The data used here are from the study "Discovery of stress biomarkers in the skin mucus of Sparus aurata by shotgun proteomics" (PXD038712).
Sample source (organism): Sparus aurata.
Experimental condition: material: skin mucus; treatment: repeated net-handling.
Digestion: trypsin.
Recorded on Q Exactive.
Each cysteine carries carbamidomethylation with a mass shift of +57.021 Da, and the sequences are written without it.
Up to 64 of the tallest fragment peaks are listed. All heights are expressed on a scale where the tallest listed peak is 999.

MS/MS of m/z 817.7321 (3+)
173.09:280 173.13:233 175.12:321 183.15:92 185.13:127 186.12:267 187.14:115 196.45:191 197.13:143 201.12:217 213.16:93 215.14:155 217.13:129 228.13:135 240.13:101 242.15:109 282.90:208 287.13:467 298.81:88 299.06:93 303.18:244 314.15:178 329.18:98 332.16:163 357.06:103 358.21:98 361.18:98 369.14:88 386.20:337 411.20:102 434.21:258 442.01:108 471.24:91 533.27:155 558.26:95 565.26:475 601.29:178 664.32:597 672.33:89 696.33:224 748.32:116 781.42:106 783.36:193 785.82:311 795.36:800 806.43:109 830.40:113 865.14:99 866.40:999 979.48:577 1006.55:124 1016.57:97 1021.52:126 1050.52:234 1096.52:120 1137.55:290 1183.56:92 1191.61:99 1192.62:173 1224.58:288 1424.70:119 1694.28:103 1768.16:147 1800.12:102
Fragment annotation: b2 (173.09); internal SI-CO (173.13); y1 (175.12); internal AL (185.13); internal SI (201.12); b3 (287.13); y3 (303.18); internal SPF-H2O (314.15); internal SPF (332.16); a4 (358.21); internal NVF (361.18); b4 (386.20); y4 (434.21); b5 (533.27); y5 (565.26); y6 (664.32); b6 (696.33); b7 (783.36); y7 (795.36); y8 (866.40); y9 (979.48); y10 (1050.52); y11 (1137.55); y12 (1224.58); y14 (1424.70)
First choice: TANVFYSPFSISSALAMVMMGAR, probability 99%
PTMs: none
Molecular formula: C109H171N27O31S3
Monoisotopic mass: 2450.1796 Da
Mass error: -2.1 ppm
Matched intensity: 62%
Cleavages seen: 18 of 22
Source protein: Serpin B6 (LOC115569725, A0A671Z396)
Species: Sparus aurata
Residues whose order the peaks leave open: T1-A2, P8-F9, S10-I11, G21-A22